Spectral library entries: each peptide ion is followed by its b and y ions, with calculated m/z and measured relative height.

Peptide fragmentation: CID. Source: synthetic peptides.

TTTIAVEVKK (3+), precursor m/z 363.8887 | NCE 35
```text
1. 673.424  7 <y6>
2. 503.319  4 <y4>
3. 494.806  22 <y9²⁺>
4. 488.271  4 <b5>
5. 472.277  13 <b9²⁺>
6. 444.282  100 <y8²⁺>
7. 393.758  9 <y7²⁺>
8. 374.276  4 <y3>
9. 337.216  13 <y6²⁺>
10. 301.697  2 <y5²⁺>
11. 203.103  22 <b2>
12. 187.642  7 <y3²⁺>
13. 147.113  2 <y1>
```

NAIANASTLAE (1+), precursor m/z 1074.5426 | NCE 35
```text
1. 960.500  1 <y10>
2. 927.489  100 <b10>
3. 889.463  3 <y9>
4. 856.452  59 <b9>
5. 776.378  9 <y8>
6. 743.368  10 <b8>
7. 705.341  5 <y7>
8. 642.321  8 <b7>
9. 591.298  1 <y6>
10. 555.289  8 <b6>
11. 484.251  2 <b5>
```

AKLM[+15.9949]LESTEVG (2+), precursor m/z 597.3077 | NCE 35
```text
1. 1019.508  46 <b9>
2. 994.476  2 <y9>
3. 890.465  5 <b8>
4. 789.417  5 <b7>
5. 734.357  4 <y7>
6. 702.385  18 <b6>
7. 621.273  4 <y6>
8. 573.343  8 <b5>
9. 559.792  100 <b10²⁺>
10. 510.258  27 <b9²⁺>
11. 492.230  10 <y5>
12. 460.259  6 <b4>
13. 405.198  2 <y4>
14. 200.139  2 <b2>
15. 175.108  3 <y2>
```

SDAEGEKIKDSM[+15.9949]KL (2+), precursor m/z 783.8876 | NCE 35
```text
1. 1307.578  4 <b12>
2. 1164.629  4 <y10>
3. 1160.543  4 <b11>
4. 1073.511  22 <b10>
5. 978.565  6 <y8>
6. 958.484  10 <b9>
7. 850.470  8 <y7>
8. 830.389  16 <b8>
9. 740.372  6 <y13²⁺>
10. 737.386  18 <y6>
11. 718.340  100 <b13²⁺>
12. 717.305  8 <b7>
13. 682.858  59 <y12²⁺>
14. 654.293  8 <b12²⁺>
15. 647.340  4 <y11²⁺>
16. 609.291  16 <y5>
17. 589.210  4 <b6>
18. 582.818  6 <y10²⁺>
19. 554.308  2 <y9²⁺>
20. 494.264  16 <y4>
21. 407.232  2 <y3>
22. 403.146  6 <b4>
```

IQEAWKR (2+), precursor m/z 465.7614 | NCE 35
```text
1. 817.432  7 <y6>
2. 756.404  2 <b6>
3. 689.373  100 <y5>
4. 628.309  3 <b5>
5. 560.330  26 <y4>
6. 489.293  11 <y3>
7. 442.230  4 <b4>
8. 409.219  33 <y6²⁺>
9. 371.193  10 <b3>
10. 345.190  3 <y5²⁺>
11. 303.214  5 <y2>
12. 242.150  26 <b2>
13. 175.119  7 <y1>
```

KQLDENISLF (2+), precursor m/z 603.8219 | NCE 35
```text
1. 1041.557  66 <b9>
2. 950.483  3 <y8>
3. 928.473  92 <b8>
4. 841.441  100 <b7>
5. 837.399  7 <y7>
6. 728.357  11 <b6>
7. 722.372  4 <y6>
8. 614.314  10 <b5>
9. 593.329  9 <y5>
10. 521.282  80 <b9²⁺>
11. 485.272  13 <b4>
12. 479.286  10 <y4>
13. 464.740  14 <b8²⁺>
14. 421.224  7 <b7²⁺>
15. 370.245  10 <b3>
16. 366.202  31 <y3>
17. 279.170  44 <y2>
```

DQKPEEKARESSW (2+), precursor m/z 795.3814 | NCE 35
```text
1. 1346.670  2 <y11>
2. 1218.575  100 <y10>
3. 1121.522  4 <y9>
4. 1082.559  1 <b9>
5. 992.480  12 <y8>
6. 926.458  2 <b8>
7. 863.437  12 <y7>
8. 855.421  2 <b7>
9. 737.868  56 <y12²⁺>
10. 735.342  11 <y6>
11. 727.326  6 <b6>
12. 693.336  12 <b12²⁺>
13. 673.839  32 <y11²⁺>
14. 664.305  11 <y5>
15. 649.820  4 <b11²⁺>
16. 609.791  12 <y10²⁺>
17. 606.304  4 <b10²⁺>
18. 598.283  4 <b5>
19. 372.188  1 <b3>
20. 244.093  2 <b2>
```

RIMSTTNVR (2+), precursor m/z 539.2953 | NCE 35
```text
1. 921.482  100 <y8>
2. 903.472  85 <b8>
3. 808.398  69 <y7>
4. 804.403  69 <b7>
5. 690.360  23 <b6>
6. 677.358  15 <y6>
7. 590.326  15 <y5>
8. 589.313  15 <b5>
9. 489.278  15 <y4>
10. 488.265  15 <b4>
11. 452.239  23 <b8²⁺>
12. 404.703  8 <y7²⁺>
13. 402.705  8 <b7²⁺>
14. 401.233  23 <b3>
15. 388.230  8 <y3>
16. 270.192  8 <b2>
17. 175.119  46 <y1>
```

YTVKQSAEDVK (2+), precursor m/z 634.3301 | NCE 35
```text
1. 1121.547  19 <b10>
2. 1104.589  5 <y10>
3. 1022.479  100 <b9>
4. 1003.542  18 <y9>
5. 907.452  11 <b8>
6. 904.473  36 <y8>
7. 778.409  8 <b7>
8. 776.378  41 <y7>
9. 707.372  5 <b6>
10. 648.320  23 <y6>
11. 620.340  15 <b5>
12. 561.288  13 <y5>
13. 552.798  12 <y10²⁺>
14. 511.743  10 <b9²⁺>
15. 502.275  35 <y9²⁺>
16. 492.282  6 <b4>
17. 490.251  5 <y4>
18. 454.230  1 <b8²⁺>
19. 452.740  11 <y8²⁺>
20. 388.693  1 <y7²⁺>
21. 361.208  8 <y3>
22. 265.118  4 <b2>
23. 246.181  44 <y2>
```

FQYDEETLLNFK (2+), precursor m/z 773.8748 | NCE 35
```text
1. 1400.637  4 <b11>
2. 1271.615  100 <y10>
3. 1253.568  10 <b10>
4. 1139.526  18 <b9>
5. 1108.552  29 <y9>
6. 1026.442  14 <b8>
7. 993.525  15 <y8>
8. 913.357  5 <b7>
9. 864.483  17 <y7>
10. 812.310  5 <b6>
11. 735.440  17 <y6>
12. 700.341  9 <y11²⁺>
13. 683.267  7 <b5>
14. 636.311  1 <y10²⁺>
15. 634.392  12 <y5>
16. 554.780  2 <y9²⁺>
17. 554.225  6 <b4>
18. 521.308  26 <y4>
19. 497.266  2 <y8²⁺>
20. 439.198  8 <b3>
21. 408.224  26 <y3>
22. 294.181  9 <y2>
23. 276.134  31 <b2>
```

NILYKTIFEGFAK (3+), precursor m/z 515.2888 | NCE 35
```text
1. 699.377  1 <b12²⁺>
2. 698.351  3 <y6>
3. 658.866  100 <y11²⁺>
4. 602.324  12 <y10²⁺>
5. 504.282  3 <b4>
6. 497.292  3 <b8²⁺>
7. 423.758  1 <b7²⁺>
8. 349.679  3 <y6²⁺>
9. 341.218  2 <b3>
10. 228.134  7 <b2>
```

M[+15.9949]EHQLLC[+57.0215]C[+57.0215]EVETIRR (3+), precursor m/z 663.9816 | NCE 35
```text
1. 1217.475  2 <b9>
2. 928.402  2 <b7>
3. 921.951  10 <y14²⁺>
4. 908.413  17 <b14²⁺>
5. 902.505  5 <y7>
6. 857.430  79 <y13²⁺>
7. 788.900  100 <y12²⁺>
8. 768.371  7 <b6>
9. 724.871  79 <y11²⁺>
10. 723.297  5 <b11²⁺>
11. 674.394  10 <y5>
12. 668.329  12 <y10²⁺>
13. 655.287  48 <b5>
14. 611.787  26 <y9²⁺>
15. 609.241  10 <b9²⁺>
16. 545.352  7 <y4>
17. 542.203  14 <b4>
18. 531.772  5 <y8²⁺>
19. 451.756  2 <y7²⁺>
20. 414.144  7 <b3>
21. 387.235  12 <y6²⁺>
22. 328.147  2 <b5²⁺>
23. 277.085  5 <b2>
24. 273.180  7 <y4²⁺>
```